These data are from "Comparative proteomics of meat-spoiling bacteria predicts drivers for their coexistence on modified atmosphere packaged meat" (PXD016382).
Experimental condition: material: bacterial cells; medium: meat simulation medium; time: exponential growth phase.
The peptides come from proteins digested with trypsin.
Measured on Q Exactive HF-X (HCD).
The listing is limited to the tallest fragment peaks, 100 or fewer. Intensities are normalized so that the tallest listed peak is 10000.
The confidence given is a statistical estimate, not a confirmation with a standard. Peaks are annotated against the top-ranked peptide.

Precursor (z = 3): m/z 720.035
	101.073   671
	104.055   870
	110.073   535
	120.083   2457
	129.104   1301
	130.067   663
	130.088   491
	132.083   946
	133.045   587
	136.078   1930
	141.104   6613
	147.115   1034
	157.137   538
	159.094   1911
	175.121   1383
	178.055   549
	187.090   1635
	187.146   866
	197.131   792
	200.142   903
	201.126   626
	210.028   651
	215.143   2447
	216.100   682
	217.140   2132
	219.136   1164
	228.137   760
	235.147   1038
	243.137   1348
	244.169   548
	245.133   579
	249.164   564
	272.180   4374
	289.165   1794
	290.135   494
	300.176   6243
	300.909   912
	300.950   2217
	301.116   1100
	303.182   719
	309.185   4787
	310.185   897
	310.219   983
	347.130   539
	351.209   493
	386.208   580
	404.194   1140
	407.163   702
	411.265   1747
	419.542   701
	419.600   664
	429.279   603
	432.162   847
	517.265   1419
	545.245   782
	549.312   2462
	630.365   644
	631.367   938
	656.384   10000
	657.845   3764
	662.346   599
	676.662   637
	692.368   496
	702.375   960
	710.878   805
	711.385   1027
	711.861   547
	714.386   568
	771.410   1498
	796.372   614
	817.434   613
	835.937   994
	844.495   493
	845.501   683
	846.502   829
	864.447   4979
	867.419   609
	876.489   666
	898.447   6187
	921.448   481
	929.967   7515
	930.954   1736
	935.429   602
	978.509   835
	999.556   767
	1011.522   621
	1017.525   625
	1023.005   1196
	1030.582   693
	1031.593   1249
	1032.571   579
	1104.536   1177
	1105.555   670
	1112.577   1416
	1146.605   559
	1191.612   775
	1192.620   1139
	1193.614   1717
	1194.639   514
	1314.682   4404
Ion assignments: 929.97 = y16 2+; 300.18 = b2; 864.45 = y15 2+; 1314.68 = y11; 272.18 = a2; 657.85 = y11 2+; 159.09 = imm. W; 411.27 = int LPIS; 771.41 = y13 2+; 175.12 = y1; 1023.01 = y17 2+; 1104.54 = y9; 301.12 = int GEN; 835.94 = y14 2+; 104.06 = imm. M; 432.16 = int MGEN; 303.18 = y2; 101.07 = imm. Q; 817.43 = y6; 386.21 = int EKQ; 714.39 = y12 2+; 921.45 = y16-NH3 2+
ID: IWMGENLPISAEKQEEQR (confidence 99%)
Modified residues: none; Elemental formula: C93H148N26O31S; Calculated mass: 2157.0525 Da; Intensity explained: 33%; Bond coverage: 11 of 17; From protein: MEKHLA domain-containing protein (CNY62_05715, A0A291BXK8); Residues: 22-39; Neutral mass: 2157.083 Da; Order not shown by the fragments: P8-I9, S10-E12, K13-E16